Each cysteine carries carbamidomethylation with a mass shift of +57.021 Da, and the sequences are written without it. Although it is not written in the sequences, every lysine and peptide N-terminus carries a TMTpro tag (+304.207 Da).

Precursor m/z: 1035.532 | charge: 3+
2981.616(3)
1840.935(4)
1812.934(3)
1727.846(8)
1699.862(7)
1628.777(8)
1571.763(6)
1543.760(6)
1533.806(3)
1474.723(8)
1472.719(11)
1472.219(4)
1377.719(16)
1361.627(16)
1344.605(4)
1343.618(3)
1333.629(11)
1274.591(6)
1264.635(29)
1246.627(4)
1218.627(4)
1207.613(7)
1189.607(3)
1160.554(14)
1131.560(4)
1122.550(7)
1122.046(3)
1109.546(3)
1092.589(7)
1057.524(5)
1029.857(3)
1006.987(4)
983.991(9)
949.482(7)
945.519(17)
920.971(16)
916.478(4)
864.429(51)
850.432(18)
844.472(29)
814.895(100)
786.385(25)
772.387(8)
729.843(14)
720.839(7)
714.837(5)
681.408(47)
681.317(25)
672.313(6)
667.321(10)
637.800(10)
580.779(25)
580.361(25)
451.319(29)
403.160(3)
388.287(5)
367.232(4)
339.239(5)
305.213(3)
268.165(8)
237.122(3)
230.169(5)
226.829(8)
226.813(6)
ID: YRYEEDNSPLGVIGS[Formyl]FTYTEK (90%)
Chemical formula: C128[13C]14H212N28[15N]4O45
Calculated mass: 3103.5635 Da
Bonds covered: 16 of 20
Residues whose order the peaks leave open: Y1-E4, E5-D6
Assigned peaks:
268.17: internal PLG
305.21: intact tag
367.23: internal PLGV
451.32: y_1
580.36: y_2
580.78: b_6^2
637.80: b_7^2
672.31: b_8-H2O^2
681.32: b_8^2
681.41: y_3
720.84: b_9-H2O^2
729.84: b_9^2
786.39: b_10^2
814.90: b_11^2
844.47: y_4
864.43: b_12^2
916.48: b_4
920.97: b_13^2
945.52: y_5
949.48: b_14^2
1006.99: b_15^2
1029.86: p-NH3^3
1092.59: y_6
1122.05: b_17-H2O^2
1122.55: b_17-H2O^2+i
1160.55: b_6
1189.61: y_7-H2O
1207.61: y_7
1246.63: y_8-H2O
1264.64: y_8
1274.59: b_7
1333.63: a_8
1343.62: b_8-H2O
1344.61: b_8-NH3
1361.63: b_8
1377.72: y_9
1533.81: y_11
1543.76: a_10
1571.76: b_10
1628.78: b_11
1699.86: a_12
1727.85: b_12
1812.93: a_13
1840.94: b_13

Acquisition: Proteolysis: trypsin. The spectra were recorded on Orbitrap Fusion Lumos.